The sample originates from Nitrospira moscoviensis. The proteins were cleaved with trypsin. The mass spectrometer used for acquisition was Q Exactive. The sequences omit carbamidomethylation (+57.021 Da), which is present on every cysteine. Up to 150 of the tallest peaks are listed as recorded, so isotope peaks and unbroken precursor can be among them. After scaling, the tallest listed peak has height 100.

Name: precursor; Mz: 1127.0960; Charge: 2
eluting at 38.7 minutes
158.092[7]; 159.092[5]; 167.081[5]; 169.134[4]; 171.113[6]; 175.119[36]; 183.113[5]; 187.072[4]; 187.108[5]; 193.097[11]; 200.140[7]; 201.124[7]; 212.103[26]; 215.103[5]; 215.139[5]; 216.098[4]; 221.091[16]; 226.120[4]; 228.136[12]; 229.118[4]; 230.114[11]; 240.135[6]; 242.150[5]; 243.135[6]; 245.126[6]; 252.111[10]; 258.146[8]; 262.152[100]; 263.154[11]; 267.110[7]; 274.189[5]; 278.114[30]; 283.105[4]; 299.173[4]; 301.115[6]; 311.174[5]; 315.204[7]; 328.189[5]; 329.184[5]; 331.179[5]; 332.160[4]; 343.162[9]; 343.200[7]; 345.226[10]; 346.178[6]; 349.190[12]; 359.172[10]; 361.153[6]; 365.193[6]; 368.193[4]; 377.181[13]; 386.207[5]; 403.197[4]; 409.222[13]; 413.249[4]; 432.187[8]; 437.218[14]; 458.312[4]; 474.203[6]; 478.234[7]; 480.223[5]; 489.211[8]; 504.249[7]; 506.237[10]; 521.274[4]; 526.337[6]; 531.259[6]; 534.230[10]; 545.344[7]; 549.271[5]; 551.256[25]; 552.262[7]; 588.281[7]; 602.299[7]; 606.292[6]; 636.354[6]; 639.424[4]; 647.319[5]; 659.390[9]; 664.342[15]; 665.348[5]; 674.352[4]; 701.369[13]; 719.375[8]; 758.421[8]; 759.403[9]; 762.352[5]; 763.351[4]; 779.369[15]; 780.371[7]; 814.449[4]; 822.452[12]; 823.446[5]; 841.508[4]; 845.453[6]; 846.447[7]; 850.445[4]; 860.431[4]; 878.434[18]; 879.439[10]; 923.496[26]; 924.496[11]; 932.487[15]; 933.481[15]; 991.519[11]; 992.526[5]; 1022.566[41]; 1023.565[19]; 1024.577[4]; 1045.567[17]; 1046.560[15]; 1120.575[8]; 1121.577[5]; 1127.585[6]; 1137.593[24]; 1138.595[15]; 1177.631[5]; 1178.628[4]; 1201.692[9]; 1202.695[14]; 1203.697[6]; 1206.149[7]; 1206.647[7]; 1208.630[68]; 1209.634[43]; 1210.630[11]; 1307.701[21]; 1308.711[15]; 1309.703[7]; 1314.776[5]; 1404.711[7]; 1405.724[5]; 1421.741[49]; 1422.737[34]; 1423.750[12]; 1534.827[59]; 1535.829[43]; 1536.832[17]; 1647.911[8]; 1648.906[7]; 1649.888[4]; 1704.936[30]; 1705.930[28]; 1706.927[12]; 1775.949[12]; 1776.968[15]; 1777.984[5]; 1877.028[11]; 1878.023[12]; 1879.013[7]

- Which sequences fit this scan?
  GYGVTAGILNVADVTYNSLAVR
How sure: 99%

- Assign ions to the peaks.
  y(11)+ 1208.630, y(14)+ 1534.827, y(13)+ 1421.741, y(11)+ isotope 1209.634, y(14)+ isotope 1535.829, y(9)+ 1022.566, y(1)+ 175.119, y(13)+ isotope 1422.737, y(16)+ 1704.936, b(3)+ 278.114, y(16)+ isotope 1705.930, internal-TAG-H2O 212.103, y(8)+ 923.496, y(10)+ 1137.593, y(12)+ 1307.701, y(9)+ isotope 1023.565, y(14)+ 2nd isotope 1536.832, b(11)+ 1045.567, b(2)+ 221.091, y(10)+ isotope 1138.595, y(12)+ isotope 1308.711, b(8)-H2O+ 701.369, b(4)+ 377.181, y(7)+ 822.452, internal-LN 228.136, y(16)+ 2nd isotope 1706.927, y(13)+ 2nd isotope 1423.750, y(18)+ isotope 1878.023, a(4)+ 349.190, internal-TAG 230.114, y(8)+ isotope 924.496, a(2)+ 193.097, y(18)+ 1877.028, y(11)+ 2nd isotope 1210.630, y(3)+ 345.226, b(4)-H2O+ 359.172, y(6)+ 659.390, y(14)-NH3++ 759.403, internal-GVT 258.146, y(15)+ 1647.911, y(10)-NH3+ 1120.575, b(8)+ 719.375, b(7)-H2O+ 588.281, y(13)-NH3+ 1404.711, y(5)+ 545.344, y(12)+ 2nd isotope 1309.703, y(1)-NH3+ 158.092, internal-LN-CO 200.140, y(18)+ 2nd isotope 1879.013, internal-VT 201.124, y(15)+ isotope 1648.906, internal-TAGI 343.200, b(5)+ 478.234, b(6)-H2O+ 531.259, b(7)+ 606.292, internal-GVT-H2O 240.135, internal-GI 171.113, internal-AGI 242.150, internal-VT-H2O 183.113, internal-DV 215.103, y(2)+ 274.189, y(13)-NH3+ isotope 1405.724, y(10)-NH3+ isotope 1121.577, internal-NSLA 386.207, internal-GVTA 329.184, b(6)+ 549.271, internal-DV-CO 187.108, a(6)+ 521.274, internal-AD 187.072, b(9)-H2O+ 814.449, y(4)+ 458.312, y(9)+ 2nd isotope 1024.577